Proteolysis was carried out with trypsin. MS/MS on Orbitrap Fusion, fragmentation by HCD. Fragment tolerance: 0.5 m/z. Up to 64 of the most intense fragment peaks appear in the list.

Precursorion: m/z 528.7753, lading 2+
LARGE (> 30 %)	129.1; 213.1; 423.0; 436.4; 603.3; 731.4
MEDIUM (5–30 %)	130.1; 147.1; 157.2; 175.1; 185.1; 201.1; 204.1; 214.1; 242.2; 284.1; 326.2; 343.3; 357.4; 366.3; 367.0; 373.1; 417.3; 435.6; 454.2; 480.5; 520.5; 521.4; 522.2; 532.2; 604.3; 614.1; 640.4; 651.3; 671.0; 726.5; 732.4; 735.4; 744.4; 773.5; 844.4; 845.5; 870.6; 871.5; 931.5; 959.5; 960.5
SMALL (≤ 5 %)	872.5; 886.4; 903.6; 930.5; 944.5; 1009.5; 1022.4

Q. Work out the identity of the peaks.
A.
175.1,y(1) +R
417.3,y(3) +NQ
532.2,y(4) +D
603.3,y(5) +A
731.4,y(6) +K
366.3,y(6) 2+
844.4,y(7) +L
423.0,y(7) 2+
959.5,y(8) +D
480.5,y(8) 2+
213.1,b(2) +PD
326.2,b(3) +L
454.2,b(4) +K
640.4,b(6) +AD
157.2,y(1)-H2O
185.1,a(2)
604.3,y(5) isotope
732.4,y(6) isotope
845.5,y(7) isotope
960.5,y(8) isotope

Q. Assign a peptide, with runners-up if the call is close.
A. PDLKADNQR
Confidence: 0.99
Also possible: none in contention

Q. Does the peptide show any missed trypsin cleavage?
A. Total missed: 1 (after K4).

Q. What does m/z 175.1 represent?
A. m/z 175.1 = y(1); the last residue (R), charge 1+.

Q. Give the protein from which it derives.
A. Protein phosphatase 1 regulatory subunit 12A (Ppp1r12a, Q9DBR7), residues 1004 to 1012.